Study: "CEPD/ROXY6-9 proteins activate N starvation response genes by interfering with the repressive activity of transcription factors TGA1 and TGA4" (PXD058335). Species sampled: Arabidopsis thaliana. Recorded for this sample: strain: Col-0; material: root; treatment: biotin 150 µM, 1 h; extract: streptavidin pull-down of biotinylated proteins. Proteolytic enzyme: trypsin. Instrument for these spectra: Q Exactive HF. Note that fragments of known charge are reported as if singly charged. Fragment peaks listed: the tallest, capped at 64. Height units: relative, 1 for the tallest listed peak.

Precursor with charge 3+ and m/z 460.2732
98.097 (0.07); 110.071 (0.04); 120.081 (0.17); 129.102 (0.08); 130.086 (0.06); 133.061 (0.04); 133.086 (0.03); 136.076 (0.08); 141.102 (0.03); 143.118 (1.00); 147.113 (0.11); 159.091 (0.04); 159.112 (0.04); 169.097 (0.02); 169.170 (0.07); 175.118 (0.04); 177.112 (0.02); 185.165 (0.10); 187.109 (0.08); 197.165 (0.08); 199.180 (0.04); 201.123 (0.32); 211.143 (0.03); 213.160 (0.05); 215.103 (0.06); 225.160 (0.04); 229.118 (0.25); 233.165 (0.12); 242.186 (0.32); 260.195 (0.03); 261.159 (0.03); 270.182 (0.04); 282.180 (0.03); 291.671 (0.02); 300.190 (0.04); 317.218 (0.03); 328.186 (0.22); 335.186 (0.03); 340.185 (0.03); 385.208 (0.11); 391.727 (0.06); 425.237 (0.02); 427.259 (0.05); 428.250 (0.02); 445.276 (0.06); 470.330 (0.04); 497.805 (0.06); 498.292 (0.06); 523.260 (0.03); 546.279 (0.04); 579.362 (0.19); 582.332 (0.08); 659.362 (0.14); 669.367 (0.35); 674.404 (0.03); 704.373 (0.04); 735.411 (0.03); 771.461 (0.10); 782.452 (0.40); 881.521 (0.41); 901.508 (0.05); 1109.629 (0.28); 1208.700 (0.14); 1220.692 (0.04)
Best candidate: [Carbamidomethyl]-IVDIVLSHQGIK
Probability: 0.80
Could also be: nothing close
Measured neutral mass: 1377.798 Da
Identified fragments: 110.07 is H immonium, 129.10 is y1-18, 130.09 is y1-17, 143.12 is a1, 147.11 is y1, 159.11 is y3^2, 185.17 is internal IV-28, 187.11 is internal VD-28, 201.12 is internal LS, 213.16 is internal IV, 215.10 is internal VD, 229.12 is internal DI, 242.19 is a2, 260.20 is y2, 270.18 is b2, 291.67 is y5^2, 300.19 is y3-17, 317.22 is y3, 328.19 is internal VDI, 335.19 is y6^2, 385.21 is b3, 391.73 is y7^2, 428.25 is y4-17, 445.28 is y4, 497.81 is y9^2, 498.29 is b4, 582.33 is y5, 669.37 is y6, 782.45 is y7, 881.52 is y8, 1109.63 is y10, 1208.70 is y11